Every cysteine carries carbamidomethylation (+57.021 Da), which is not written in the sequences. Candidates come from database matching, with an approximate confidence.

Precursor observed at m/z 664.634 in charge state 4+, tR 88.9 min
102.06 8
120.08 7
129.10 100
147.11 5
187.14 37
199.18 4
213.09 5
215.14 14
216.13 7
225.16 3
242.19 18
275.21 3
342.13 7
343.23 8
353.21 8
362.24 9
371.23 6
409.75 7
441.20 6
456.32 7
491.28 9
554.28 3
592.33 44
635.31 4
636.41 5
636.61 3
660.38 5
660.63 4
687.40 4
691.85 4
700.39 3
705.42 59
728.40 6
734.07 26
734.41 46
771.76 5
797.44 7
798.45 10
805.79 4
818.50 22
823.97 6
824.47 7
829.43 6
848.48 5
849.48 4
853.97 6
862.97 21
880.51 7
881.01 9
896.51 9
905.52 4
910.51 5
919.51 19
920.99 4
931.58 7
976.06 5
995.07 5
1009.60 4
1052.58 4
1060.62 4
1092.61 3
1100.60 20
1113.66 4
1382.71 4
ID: LKTLPDEVLTKEVEELILTESKK
Confidence: 0.99
Modifications: none
Monoisotopic mass: 2654.4994 Da
Explained intensity: 88%
Cleavages seen: 15 of 22
Organism: Homo sapiens
Neutral mass: 2654.507 Da
Peak annotations: 102.06 = imm E, 129.10 = y1-H2O, 147.11 = y1, 187.14 = int TL-CO, 213.09 = int PD, 215.14 = int TL, 216.13 = int SK, 225.16 = b2-NH3, 242.19 = b2, 275.21 = y2, 342.13 = int PDE, 343.23 = b3, 353.21 = y6 2+, 362.24 = y3, 409.75 = y7 2+, 441.20 = int PDEV, 456.32 = b4, 491.28 = y4, 554.28 = int PDEVL, 592.33 = y5, 660.38 = p-NH3 4+, 660.63 = p-NH3 4+ M+1, 687.40 = y6-H2O, 700.39 = y12-H2O 2+, 705.42 = y6, 734.07 = y19 3+, 734.41 = y19 3+ M+1, 771.76 = y20 3+, 797.44 = b7, 798.45 = b14 2+, 818.50 = y7, 823.97 = y14 2+, 824.47 = y14 2+ M+1, 853.97 = b15-H2O 2+, 862.97 = b15 2+, 880.51 = y15 2+, 881.01 = y15 2+ M+1, 896.51 = b8, 910.51 = b16-H2O 2+, 919.51 = b16 2+, 931.58 = y8, 976.06 = b17 2+, 1009.60 = b9, 1060.62 = y9, 1100.60 = y19 2+

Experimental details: The analysed material came from Homo sapiens. Recorded for this sample: extract: whole proteome; method: triplex SILAC (light/medium/heavy), basic reversed-phase fractionation, Q Exactive; silac mix: light DMSO, medium lenalidomide 1 uM, heavy lenalidomide 10 uM; fraction: 12. The enzyme used for digestion was trypsin. Note that fragmentation was by HCD.